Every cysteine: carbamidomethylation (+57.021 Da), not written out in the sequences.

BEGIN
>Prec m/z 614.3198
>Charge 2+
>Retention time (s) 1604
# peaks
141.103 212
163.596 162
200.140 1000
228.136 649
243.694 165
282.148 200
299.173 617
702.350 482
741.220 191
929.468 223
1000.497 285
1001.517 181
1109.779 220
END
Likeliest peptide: NIAVQPTEEAR, probability 0.90
Modified residues: none
Chemical formula: C51H86N16O19
Theoretical neutral mass: 1226.6255 Da
Precursor mass error: -0.4 ppm
Share of listed intensity explained: 75%
Protein match: DNA-directed RNA polymerase subunit beta' (rpoC, P9WGY7)
Position in protein: 1269-1279
Species: Mycobacterium tuberculosis
Marked peaks: 702.350 = y6; 929.468 = y8; 1000.497 = y9; 228.136 = b2; 299.173 = b3; 282.148 = b3-NH3; 200.140 = a2

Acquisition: The sample was obtained from Mycobacterium tuberculosis. Proteogenomic and multi-omics characterisation of Mycobacterium tuberculosis strain RUS_B0, a representative of the Beijing B0/W148 cluster, compared with reference strain H37Rv. Label-free proteomics of cultured cells was combined with genome and RNA-seq data to find expression differences, correct gene start sites and identify new genes; the H37Rv proteome came from a separate dataset. Sample details: material: cells; medium: Middlebrook 7H9 with OADC; extract: whole-cell lysate, in-gel trypsin digest. Digested with trypsin. MS instrument: Q Exactive.